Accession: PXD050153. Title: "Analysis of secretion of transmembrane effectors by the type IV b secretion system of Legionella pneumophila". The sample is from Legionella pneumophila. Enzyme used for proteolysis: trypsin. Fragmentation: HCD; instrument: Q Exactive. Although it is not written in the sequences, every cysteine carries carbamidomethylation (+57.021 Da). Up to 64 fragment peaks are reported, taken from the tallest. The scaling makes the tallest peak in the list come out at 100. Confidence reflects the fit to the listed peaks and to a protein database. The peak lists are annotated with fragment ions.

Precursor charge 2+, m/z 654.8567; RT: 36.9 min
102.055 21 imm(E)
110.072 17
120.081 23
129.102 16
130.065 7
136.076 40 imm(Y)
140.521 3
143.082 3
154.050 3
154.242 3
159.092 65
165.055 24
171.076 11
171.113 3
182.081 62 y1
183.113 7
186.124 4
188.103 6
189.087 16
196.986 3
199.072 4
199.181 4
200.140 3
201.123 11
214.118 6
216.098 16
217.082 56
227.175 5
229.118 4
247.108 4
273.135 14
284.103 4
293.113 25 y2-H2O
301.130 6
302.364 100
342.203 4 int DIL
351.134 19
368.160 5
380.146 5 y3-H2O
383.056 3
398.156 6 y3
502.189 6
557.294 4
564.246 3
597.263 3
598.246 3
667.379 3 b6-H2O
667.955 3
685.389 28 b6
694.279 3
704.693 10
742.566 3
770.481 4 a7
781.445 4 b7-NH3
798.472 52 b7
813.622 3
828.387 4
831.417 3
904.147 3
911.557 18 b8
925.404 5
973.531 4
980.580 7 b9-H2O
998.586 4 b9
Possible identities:
#1 KLNTDILISEY (prob. 99%)
Modifications: none; Bonds covered: 5 of 10; Precursor neutral mass: 1307.699 Da; Order not shown by the fragments: K1-I6